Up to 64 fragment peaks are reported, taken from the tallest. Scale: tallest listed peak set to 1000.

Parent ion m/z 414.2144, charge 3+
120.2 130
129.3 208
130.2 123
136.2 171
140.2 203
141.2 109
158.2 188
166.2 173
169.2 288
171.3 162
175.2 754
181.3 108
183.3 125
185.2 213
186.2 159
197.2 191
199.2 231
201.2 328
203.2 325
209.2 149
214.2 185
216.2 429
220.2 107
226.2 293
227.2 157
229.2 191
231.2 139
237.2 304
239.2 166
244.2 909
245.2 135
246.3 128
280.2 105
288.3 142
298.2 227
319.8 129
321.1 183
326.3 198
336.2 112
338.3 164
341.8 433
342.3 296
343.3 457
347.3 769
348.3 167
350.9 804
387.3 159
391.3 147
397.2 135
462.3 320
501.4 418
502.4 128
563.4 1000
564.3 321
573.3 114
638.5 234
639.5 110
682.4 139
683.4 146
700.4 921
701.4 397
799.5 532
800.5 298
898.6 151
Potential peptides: {"VNEVVHTDTAR": "99%"}
PTMs: none
Chemical formula: C51H85N17O19
Theoretical neutral mass: 1239.6208 Da
Error: +0.5 ppm
Intensity explained: 44%
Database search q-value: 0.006
From protein: Uncharacterized protein LOC409665 isoform X1 (LOC409665, A0A7M7MUX1)
Protein positions: 1349-1359
Observed mass: 1239.621 Da
Order not fixed by the main ion series: V1-N2
Fragment annotation:
- y1-NH3, 158.2
- y1, 175.2
- b2, 214.2
- y2-NH3, 229.2
- y2, 246.3
- b3, 343.3
- y3, 347.3
- y6++, 350.9
- y4, 462.3
- y5, 563.4
- y5 isotope, 564.3
- y6-NH3, 683.4
- y6, 700.4
- y6 isotope, 701.4
- y7, 799.5
- y7 isotope, 800.5
- y8, 898.6

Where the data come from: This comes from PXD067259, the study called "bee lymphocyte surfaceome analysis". The analysed material came from Apis mellifera. The study maps the cell surface proteome (surfaceome) of honey bee hemocytes to catalogue proteins that mediate immune cell interactions. Hemocytes were shaved with trypsin to release surface peptides, which were analysed by shotgun proteomics alongside transcriptomics. Sample details: material: hemocytes; extract: cell-surface tryptic shaving peptides. Digestion of the proteins employed trypsin. Data were collected with HCD fragmentation on Orbitrap Exploris 240. MS2 resolution: low (0.5 m/z tolerance).